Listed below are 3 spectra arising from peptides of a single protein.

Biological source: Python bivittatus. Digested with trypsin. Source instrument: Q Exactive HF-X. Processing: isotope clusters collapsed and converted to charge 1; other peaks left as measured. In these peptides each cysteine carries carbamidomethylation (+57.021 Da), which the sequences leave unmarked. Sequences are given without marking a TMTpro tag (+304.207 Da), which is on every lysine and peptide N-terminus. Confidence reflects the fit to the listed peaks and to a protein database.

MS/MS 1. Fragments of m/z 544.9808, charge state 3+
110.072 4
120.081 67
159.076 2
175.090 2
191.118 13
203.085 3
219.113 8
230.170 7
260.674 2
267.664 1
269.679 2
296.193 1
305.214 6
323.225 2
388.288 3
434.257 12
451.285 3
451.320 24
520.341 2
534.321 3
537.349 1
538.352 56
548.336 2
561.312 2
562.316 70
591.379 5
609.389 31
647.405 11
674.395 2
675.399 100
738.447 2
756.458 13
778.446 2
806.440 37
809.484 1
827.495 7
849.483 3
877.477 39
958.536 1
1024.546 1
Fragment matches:
ion	m/z
y_1+ +K	451.320
y_2+ +S	538.352
y_2++	269.679
y_3+ +A	609.389
y_4+ +F	756.458
y_5+ +A	827.495
y_6+ +M	958.536
b_1+ +E	434.257
b_2+ +Q	562.316
b_3+ +I	675.399
b_4+ +M	806.440
b_5+ +A	877.477
b_6+ +F	1024.546
y_2-H2O+	520.341
y_2-H2O++	260.674
y_3-H2O+	591.379
y_3-H2O++	296.193
y_4-H2O+	738.447
y_5-H2O+	809.484
a_2+	534.321
a_3+	647.405
a_4+	778.446
a_5+	849.483
AS internal	159.076
MA-CO internal	175.090
AF-CO internal	191.118
MA internal	203.085
AF internal	219.113
imm F	120.081
whole tag	305.214
Assignment: EQIMAFASK (0.99)

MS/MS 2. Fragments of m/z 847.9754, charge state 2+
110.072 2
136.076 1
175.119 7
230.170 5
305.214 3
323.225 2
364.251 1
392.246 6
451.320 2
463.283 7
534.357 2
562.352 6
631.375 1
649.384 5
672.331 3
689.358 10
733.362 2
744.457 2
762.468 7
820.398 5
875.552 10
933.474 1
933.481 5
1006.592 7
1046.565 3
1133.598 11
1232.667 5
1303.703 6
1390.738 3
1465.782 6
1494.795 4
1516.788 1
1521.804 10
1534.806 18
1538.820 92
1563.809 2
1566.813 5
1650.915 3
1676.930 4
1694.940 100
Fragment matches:
ion	m/z
y_1+ +R	175.119
y_7+	689.358
y_8+ +M	820.398
y_9+ +L	933.481
y_10+ +L	1046.565
y_11+ +S	1133.598
y_12+ +V	1232.667
y_13+ +A	1303.703
b_1+ +S	392.246
b_2+ +A	463.283
b_3+ +V	562.352
b_4+ +S	649.384
b_5+ +L	762.468
b_6+ +L	875.552
b_7+ +M	1006.592
y_7-NH3+	672.331
b_4-H2O+	631.375
b_5-H2O+	744.457
a_1+	364.251
a_3+	534.357
prec+	1694.940
whole tag	305.214
Assignment: SAVSLLMPSGTTAR (0.99)

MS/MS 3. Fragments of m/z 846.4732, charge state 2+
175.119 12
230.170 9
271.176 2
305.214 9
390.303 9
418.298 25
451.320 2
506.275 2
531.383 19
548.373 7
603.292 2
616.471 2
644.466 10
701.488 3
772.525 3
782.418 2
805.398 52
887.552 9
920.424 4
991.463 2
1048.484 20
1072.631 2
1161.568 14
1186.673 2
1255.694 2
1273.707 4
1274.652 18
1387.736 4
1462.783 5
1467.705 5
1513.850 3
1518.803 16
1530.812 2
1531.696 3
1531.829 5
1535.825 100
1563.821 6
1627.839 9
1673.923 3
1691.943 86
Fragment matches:
ion	m/z
y_1+ +R	175.119
y_4+ +SMI	506.275
y_7+ +GQN	805.398
y_8+ +D	920.424
y_9+ +A	991.463
y_10+ +G	1048.484
y_11+ +I	1161.568
y_12+ +L	1274.652
b_1+ +L	418.298
b_2+ +L	531.383
b_3+ +I	644.466
b_4+ +G	701.488
b_5+ +A	772.525
b_6+ +D	887.552
b_8+ +GQ	1072.631
b_9+ +N	1186.673
b_10+ +S	1273.707
y_2-NH3+	271.176
y_5-NH3+	603.292
b_10-H2O+	1255.694
a_1+	390.303
a_3+	616.471
prec+	1691.943
whole tag	305.214
Assignment: LLIGADGQNSMIR (0.99)

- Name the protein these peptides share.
  Ubiquinone biosynthesis monooxygenase COQ6, mitochondrial (COQ6, A0A9F2R3M0).

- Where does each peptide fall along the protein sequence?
  LLIGADGQNSMIR (214-226), SAVSLLMPSGTTAR (327-340), EQIMAFASK (471-479).

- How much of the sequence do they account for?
  Sequence coverage: 36/479 residues, 8%.